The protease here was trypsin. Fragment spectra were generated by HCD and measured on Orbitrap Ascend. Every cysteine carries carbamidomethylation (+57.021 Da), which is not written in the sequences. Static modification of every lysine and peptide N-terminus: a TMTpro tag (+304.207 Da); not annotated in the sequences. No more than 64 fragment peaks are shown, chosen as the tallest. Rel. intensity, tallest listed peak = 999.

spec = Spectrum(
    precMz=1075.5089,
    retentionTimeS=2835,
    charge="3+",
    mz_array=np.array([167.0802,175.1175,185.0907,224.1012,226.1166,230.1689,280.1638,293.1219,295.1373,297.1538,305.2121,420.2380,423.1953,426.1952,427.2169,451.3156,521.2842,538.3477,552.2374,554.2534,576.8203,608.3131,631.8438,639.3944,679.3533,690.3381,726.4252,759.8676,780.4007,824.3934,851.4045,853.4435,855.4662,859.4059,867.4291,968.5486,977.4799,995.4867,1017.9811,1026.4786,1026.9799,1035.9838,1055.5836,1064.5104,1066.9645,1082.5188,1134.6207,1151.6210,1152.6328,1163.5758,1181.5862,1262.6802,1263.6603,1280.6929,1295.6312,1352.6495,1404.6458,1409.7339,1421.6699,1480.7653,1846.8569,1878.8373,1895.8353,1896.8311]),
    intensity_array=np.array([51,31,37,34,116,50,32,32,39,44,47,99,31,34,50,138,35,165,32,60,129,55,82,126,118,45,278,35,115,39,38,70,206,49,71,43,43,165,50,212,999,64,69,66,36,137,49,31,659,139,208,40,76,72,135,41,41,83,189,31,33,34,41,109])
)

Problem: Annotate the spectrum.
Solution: 167.0802 internal-PS-H2O, 185.0907 internal-PS, 226.1166 internal-PQ, 297.1538 internal-PQA, 305.2121 cleaved tag, 420.2380 b1, 426.1952 internal-PQAE, 427.2169 internal-PSLE, 451.3156 y1, 521.2842 b2, 538.3477 y2, 554.2534 internal-PQAEQ, 576.8203 y8++, 608.3131 b3, 631.8438 y9-H2O++, 639.3944 y3, 679.3533 b4, 726.4252 y4, 780.4007 b5, 853.4435 y13++, 855.4662 y5, 867.4291 b6, 968.5486 y6, 977.4799 b7-H2O, 995.4867 b7, 1055.5836 y7, 1064.5104 b8-H2O, 1082.5188 b8, 1134.6207 y8-H2O, 1152.6328 y8, 1163.5758 b9-H2O, 1181.5862 b9, 1262.6802 y9-H2O, 1263.6603 y9-NH3, 1280.6929 y9, 1295.6312 b10, 1352.6495 b11, 1409.7339 y10, 1421.6699 b12-H3PO4, 1480.7653 y11, 1846.8569 b16-H3PO4

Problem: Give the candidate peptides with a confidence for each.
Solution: DTSATSQSVNGS(+79.97)PQAEQPSLESTSK, 99%

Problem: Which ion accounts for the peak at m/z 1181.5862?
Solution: m/z 1181.5862, ion b9, the first 9 residues (DTSATSQSV), charge 1+.

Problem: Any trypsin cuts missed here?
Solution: No, none.